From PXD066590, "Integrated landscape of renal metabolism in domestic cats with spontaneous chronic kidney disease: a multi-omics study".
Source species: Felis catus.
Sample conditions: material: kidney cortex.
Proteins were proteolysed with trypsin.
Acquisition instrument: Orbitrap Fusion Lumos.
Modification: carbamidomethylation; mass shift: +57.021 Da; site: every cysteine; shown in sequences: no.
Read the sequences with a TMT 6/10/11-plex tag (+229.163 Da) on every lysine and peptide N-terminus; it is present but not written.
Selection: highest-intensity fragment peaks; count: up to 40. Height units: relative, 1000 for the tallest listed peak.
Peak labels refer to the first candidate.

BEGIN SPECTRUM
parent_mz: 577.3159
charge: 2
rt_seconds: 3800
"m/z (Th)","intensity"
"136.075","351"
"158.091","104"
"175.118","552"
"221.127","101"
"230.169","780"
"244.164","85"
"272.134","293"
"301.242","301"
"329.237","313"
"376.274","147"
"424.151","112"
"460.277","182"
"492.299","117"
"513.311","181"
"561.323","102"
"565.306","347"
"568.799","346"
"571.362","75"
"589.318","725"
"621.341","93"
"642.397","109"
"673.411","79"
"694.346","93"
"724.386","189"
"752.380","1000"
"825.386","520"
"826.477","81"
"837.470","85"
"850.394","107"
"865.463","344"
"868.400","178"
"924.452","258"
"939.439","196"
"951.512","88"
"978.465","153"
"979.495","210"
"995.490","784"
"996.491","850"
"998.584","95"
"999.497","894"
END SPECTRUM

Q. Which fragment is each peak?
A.
175.12: y1
565.31: y4
694.35: y5
825.39: y6
329.24: b1
460.28: b2
589.32: b3
752.38: b4
865.46: b5
158.09: y1-NH3
272.13: y2-NH3
301.24: a1
561.32: a3
724.39: a4
837.47: a5
568.80: precursor-NH3++
424.15: internal MEY
136.08: immonium Y
230.17: tag ion

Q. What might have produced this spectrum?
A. VMEYINR, 99%